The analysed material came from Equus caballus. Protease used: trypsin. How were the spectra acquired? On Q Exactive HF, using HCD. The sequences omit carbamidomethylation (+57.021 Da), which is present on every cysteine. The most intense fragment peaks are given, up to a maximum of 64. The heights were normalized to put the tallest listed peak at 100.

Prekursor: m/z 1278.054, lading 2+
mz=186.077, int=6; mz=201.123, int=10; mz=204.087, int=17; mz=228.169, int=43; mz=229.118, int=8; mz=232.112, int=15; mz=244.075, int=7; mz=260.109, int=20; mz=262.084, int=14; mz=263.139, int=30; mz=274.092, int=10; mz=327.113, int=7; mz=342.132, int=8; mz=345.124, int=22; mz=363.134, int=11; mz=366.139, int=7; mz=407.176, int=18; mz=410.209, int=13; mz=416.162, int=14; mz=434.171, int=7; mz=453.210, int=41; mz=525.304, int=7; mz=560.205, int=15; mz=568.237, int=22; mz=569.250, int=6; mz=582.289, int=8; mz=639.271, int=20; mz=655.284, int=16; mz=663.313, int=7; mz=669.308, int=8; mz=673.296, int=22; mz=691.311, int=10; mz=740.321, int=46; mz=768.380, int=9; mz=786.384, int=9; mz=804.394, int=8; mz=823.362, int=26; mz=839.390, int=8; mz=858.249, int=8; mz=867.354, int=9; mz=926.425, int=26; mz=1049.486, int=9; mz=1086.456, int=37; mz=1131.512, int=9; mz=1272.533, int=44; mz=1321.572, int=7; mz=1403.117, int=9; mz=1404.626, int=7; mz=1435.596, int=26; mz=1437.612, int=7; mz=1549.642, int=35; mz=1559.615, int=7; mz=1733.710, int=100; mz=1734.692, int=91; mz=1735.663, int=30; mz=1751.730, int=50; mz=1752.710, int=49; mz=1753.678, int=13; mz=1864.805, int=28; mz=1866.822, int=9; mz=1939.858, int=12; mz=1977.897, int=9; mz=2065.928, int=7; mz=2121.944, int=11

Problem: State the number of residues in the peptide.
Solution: 21 residues.

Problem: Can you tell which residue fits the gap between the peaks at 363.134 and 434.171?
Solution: Between the peaks lies a gap of 71.037, matching alanine (A), for which the residue mass is 71.037.

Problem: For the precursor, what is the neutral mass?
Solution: Take the m/z, subtract 1.00728, multiply what remains by 2, and you get 2554.093 Da.

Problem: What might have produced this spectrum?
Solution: CTTAGSLLW(ox)NYWCSVTADYDR (prob. 90%)

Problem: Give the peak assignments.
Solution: 1733.710 -> y13-H2O, 1734.692 -> y13-NH3, 1751.730 -> y13, 740.321 -> y6, 1272.533 -> y10, 453.210 -> y3, 1086.456 -> y9, 1549.642 -> y12, 1864.805 -> y14, 926.425 -> y8, 1435.596 -> y11, 673.296 -> b7-H2O, 568.237 -> y4, 345.124 -> b3-H2O, 639.271 -> y5, 262.084 -> b2, 416.162 -> b4-H2O, 363.134 -> b3, 2121.944 -> y17, 691.311 -> b7, 201.123 -> internal-SL, 1977.897 -> y15, 786.384 -> b8-H2O, 867.354 -> y13-H2O²⁺, 804.394 -> b8, 839.390 -> y7, 434.171 -> b4, 663.313 -> a7, 244.075 -> b2-H2O

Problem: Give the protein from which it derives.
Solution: Fibronectin type-II domain-containing protein (A0A3Q2I063), residues 115 to 135 (shared; other genes: 3).

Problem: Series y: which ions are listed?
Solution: y3, y4, y5, y6, y7, y8, y9, y10, y11, y12, y13, y14, y15 and y17.